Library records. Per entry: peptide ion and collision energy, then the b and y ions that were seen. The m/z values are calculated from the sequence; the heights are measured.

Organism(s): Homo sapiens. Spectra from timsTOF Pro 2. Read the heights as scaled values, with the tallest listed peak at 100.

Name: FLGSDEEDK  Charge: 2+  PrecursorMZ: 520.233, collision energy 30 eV
779.305,100.00 [y7]
635.252,28.56 [y5]
520.225,25.10 [y4]
892.389,21.62 [y8]
520.240,19.30 [b5]
649.283,18.53 [b6]
722.284,17.37 [y6]
261.160,16.21 [b2]
778.325,11.97 [b7]
391.182,11.20 [y3]
262.140,10.81 [y2]

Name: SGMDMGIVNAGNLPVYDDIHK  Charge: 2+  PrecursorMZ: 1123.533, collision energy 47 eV
284.172,100.00 [y2]
627.310,93.90 [y5]
579.190,77.54 [b6]
397.256,59.18 [y3]
791.343,59.18 [b8]
986.494,59.18 [y8]
1270.643,57.13 [y11]
522.169,51.03 [b5]
889.441,48.97 [y7]
1033.444,48.97 [b11]
790.373,46.95 [y6]
512.283,42.85 [y4]
905.386,40.82 [b9]
1099.578,30.62 [y9]
976.423,22.45 [b10]
692.274,20.41 [b7]

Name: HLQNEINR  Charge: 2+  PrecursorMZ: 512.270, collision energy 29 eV
622.294,100.00 [b5]
886.474,84.62 [y7]
773.390,82.03 [y6]
251.150,71.78 [b2]
531.289,53.86 [y4]
402.246,46.14 [y3]
645.331,34.62 [y5]
849.421,32.06 [b7]
493.252,29.49 [b4]
379.209,15.38 [b3]
735.378,12.82 [b6]

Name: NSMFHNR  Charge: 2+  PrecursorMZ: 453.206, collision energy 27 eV
573.289,100.00 [y4]
426.221,73.58 [y3]
704.330,69.53 [y5]
289.162,22.68 [y2]
333.123,10.41 [b3]
202.082,8.55 [b2]
731.293,8.55 [b6]
791.362,7.81 [y6]
617.250,4.46 [b5]

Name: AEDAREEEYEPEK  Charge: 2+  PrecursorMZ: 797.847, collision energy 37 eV
373.208,100.00 [y3]
502.251,95.90 [y4]
316.114,87.74 [b3]
543.252,67.33 [b5]
1093.443,46.95 [b9]
1222.486,46.95 [b10]
801.337,44.90 [b7]

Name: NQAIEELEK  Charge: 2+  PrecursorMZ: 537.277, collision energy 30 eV
760.409,100.00 [y6]
389.239,71.92 [y3]
518.282,59.18 [y4]
314.146,36.23 [b3]
831.446,30.62 [y7]
647.325,29.59 [y5]
959.504,29.59 [y8]
243.109,28.05 [b2]
685.315,24.49 [b6]
798.399,24.49 [b7]
276.155,23.97 [y2]
556.273,14.79 [b5]